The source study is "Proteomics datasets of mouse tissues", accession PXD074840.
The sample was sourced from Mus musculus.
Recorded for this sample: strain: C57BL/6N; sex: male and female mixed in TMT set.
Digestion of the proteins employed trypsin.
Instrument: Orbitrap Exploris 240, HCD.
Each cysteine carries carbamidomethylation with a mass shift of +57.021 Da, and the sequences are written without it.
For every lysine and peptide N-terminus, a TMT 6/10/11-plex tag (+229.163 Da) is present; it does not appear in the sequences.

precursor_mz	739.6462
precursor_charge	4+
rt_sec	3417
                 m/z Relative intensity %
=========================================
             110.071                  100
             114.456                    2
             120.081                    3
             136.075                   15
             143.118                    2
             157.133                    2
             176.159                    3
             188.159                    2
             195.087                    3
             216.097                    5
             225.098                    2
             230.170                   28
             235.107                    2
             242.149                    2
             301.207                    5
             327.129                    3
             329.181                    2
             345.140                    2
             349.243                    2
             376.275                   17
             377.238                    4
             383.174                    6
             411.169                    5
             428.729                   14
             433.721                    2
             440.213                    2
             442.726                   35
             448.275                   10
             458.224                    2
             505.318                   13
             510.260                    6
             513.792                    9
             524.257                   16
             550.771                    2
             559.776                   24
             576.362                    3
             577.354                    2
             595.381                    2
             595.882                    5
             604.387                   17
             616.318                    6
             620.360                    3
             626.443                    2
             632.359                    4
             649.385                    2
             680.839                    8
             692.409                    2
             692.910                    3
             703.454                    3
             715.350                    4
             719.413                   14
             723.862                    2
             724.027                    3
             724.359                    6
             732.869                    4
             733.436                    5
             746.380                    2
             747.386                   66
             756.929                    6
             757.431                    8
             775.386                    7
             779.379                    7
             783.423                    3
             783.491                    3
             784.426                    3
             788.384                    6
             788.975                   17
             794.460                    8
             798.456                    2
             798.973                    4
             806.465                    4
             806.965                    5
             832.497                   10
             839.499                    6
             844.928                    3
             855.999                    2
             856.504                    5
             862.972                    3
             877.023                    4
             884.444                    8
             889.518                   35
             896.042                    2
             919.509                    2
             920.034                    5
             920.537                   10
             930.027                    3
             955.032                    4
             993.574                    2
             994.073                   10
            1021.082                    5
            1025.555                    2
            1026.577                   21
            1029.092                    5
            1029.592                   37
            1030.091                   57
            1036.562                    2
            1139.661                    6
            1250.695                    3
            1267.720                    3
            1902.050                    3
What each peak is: 376.275 is y1 +K, 505.318 is y2 +E, 604.387 is y3 +V, 719.413 is y4 +D, 832.497 is y5 +L, 889.518 is y6 +G, 1026.577 is y7 +H, 513.792 is y7++, 1139.661 is y8 +L, 1267.720 is y9 +Q, 798.456 is y12++ +SQI, 862.972 is y13++ +E, 919.509 is y14++ +I, 955.032 is y15++ +A, 1036.562 is y16++ +Y, 301.207 is b1 +A, 448.275 is b2 +F, 632.359 is b4 +PS, 747.386 is b5 +D, 884.444 is b6 +H, 442.726 is b6++, 524.257 is b7++ +Y, 559.776 is b8++ +A, 616.318 is b9++ +I, 680.839 is b10++ +E, 724.359 is b11++ +S, 788.384 is b12++ +Q, 844.928 is b13++ +I, 1250.695 is y9-NH3, 433.721 is b6-H2O++, 550.771 is b8-H2O++, 715.350 is b11-H2O++, 779.379 is b12-H2O++, 195.087 is int HG, 216.097 is int SQ, 235.107 is int YA, 242.149 is int QI, 327.129 is int ESQ-H2O, 329.181 is int SQI, 345.140 is int ESQ, 458.224 is int IESQ, 110.071 is immonium H, 120.081 is immonium F, 136.075 is immonium Y, 230.170 is cleaved tag
Suggested sequence: AFPSDHYAIESQIQLHGLDVEK
How sure: 99%
Modified residues: only the fixed ones | Molecular formula: C128[13C]8H209N31[15N]2O40 | Calculated mass: 2954.5544 Da | Mass error: +0.4 ppm | Explained intensity: 63% | Backbone bonds with an ion: 20 of 21 | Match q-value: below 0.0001 | Protein match: Kynureninase (Kynu, Q9CXF0) | Precursor neutral mass: 2954.556 Da
Another precursor seems to contribute: FSGVYLEKEVVEK/3 at m/z 738.77, with 620.360 is b4, 703.454 is y4, 783.423 is b5, 1025.555 is b7